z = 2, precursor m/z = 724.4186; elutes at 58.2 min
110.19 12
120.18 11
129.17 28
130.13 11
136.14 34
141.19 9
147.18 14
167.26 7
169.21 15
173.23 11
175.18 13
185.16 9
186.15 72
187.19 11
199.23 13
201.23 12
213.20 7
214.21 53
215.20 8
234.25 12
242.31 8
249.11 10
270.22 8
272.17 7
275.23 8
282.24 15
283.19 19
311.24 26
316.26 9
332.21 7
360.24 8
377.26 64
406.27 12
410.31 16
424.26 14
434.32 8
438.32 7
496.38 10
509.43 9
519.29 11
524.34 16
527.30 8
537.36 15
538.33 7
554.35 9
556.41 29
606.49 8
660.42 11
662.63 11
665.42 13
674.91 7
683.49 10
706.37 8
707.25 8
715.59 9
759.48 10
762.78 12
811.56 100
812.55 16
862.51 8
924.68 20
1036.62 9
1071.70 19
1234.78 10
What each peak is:
imm(F)	120.18
y1-H2O	129.17
imm(Y)	136.14
y1	147.18
a2	186.15
b2	214.21
y2	275.23
b3-NH3	360.24
b3	377.26
y8++	406.27
a4	496.38
b4	524.34
y10-H2O++	527.30
y5	556.41
parent-H2O++	715.59
y8	811.56
y8 iso1	812.55
y9	924.68
y10	1071.70
y11	1234.78
Interpretation: NVYFIPSAPALKK
Confidence in the match: 99%
Modified residues: none
Chemical formula: C70H110N16O17
Theoretical neutral mass: 1446.8235 Da
Share of listed intensity explained: 54%
Bonds covered: 7 of 12
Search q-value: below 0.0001
Precursor neutral mass: 1446.823 Da

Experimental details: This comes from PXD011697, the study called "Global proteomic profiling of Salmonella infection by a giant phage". Sample conditions: organism: Salmonella enterica serovar Typhimurium; material: cells; medium: M9CA medium with glucose. The proteins had been digested by trypsin. Which instrument? Orbitrap Fusion Lumos. The fragment scans are low resolution (about ±0.5 m/z).